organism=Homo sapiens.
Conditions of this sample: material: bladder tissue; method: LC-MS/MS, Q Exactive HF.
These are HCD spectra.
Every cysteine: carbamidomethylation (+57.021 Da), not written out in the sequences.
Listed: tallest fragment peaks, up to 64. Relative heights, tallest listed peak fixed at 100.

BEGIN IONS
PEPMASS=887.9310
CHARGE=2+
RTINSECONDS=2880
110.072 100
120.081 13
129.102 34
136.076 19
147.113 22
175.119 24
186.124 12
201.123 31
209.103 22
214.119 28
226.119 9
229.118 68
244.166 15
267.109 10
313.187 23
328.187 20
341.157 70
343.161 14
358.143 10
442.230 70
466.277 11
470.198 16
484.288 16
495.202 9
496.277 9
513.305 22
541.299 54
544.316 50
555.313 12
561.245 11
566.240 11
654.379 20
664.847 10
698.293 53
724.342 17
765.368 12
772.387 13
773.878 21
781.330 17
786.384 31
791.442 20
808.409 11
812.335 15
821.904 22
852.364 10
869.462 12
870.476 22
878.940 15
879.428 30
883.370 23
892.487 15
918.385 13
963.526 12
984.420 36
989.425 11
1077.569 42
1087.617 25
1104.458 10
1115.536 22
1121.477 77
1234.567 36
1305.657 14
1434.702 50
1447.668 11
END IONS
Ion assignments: imm(H) = 110.072, int(VN-28) = 186.124, a2 = 201.123, int(HA) = 209.103, int(VN) = 214.119, b2 = 229.118, int(EH) = 267.109, int(VNV) = 313.187, b3 = 328.187, y3 = 341.157, int(EVN) = 343.161, int(PME) = 358.143, b4 = 442.230, y4 = 470.198, int(PMEH) = 495.202, a5 = 513.305, b5 = 541.299, y10^2 = 561.245, int(PMEHA) = 566.240, b6 = 654.379, y6 = 698.293, y13^2 = 724.342, y14-17^2 = 765.368, y14^2 = 773.878, b14^2 = 786.384, b7 = 791.442, y7 = 812.335, b15^2 = 821.904, y8 = 883.370, b8 = 892.487, b9 = 963.526, y9 = 984.420, b10 = 1077.569, y10-17 = 1104.458, y10 = 1121.477, y11 = 1234.567, b12 = 1305.657, b13 = 1434.702, y13 = 1447.668
Putative peptide: VEVNVIHTANPMEHAN
P(correct): 99%
Could also be: none
Modified residues: none
Chemical formula: C75H119N23O25S
Calculated mass: 1773.8468 Da
Precursor error: +0.4 ppm
Share of listed intensity explained: 72%
Bonds covered: 13 of 15
Protein match: Calsyntenin-1 (CLSTN1, O94985)
Organism: Homo sapiens
Neutral mass: 1773.847 Da